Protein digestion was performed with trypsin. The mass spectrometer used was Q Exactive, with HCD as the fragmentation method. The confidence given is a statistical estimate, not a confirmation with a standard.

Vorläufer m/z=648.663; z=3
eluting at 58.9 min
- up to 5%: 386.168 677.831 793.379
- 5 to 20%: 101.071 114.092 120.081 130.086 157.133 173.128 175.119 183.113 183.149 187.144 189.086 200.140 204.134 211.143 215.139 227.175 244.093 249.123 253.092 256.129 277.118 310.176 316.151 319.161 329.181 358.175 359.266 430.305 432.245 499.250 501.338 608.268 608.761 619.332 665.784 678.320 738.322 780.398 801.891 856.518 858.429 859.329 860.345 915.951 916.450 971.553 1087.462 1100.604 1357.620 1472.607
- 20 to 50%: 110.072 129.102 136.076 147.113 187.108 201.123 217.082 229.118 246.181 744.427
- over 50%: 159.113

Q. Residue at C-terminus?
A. K (lysine).

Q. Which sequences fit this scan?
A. IDLSYDHENLGADAALVK
Reliability: very strong

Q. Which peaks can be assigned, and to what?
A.
110.072	H immonium
129.102	y1-18
130.086	y1-17
136.076	Y immonium
147.113	y1
201.123	a2
229.118	b2
244.093	internal GAD
246.181	y2
316.151	internal DLS
359.266	y3
430.305	y4
501.338	y5
619.332	y12^2+
744.427	y8
793.379	y15-17^2+
801.891	y15^2+
858.429	y16^2+
915.951	y17^2+
916.450	y17^2+ M+1
971.553	y10
1087.462	b9
1100.604	y11

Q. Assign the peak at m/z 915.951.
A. The signal at m/z 915.951 corresponds to y17^2+, namely the last 17 residues (DLSYDHENLGADAALVK), charge 2+.

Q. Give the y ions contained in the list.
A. y1, y2, y3, y4, y5, y8, y10, y11, y12, y15, y16 and y17.

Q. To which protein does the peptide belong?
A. NADH-ubiquinone oxidoreductase 75 kDa subunit, mitochondrial (ND-75, Q94511), residues 447 to 464 (shared; other genes: 1).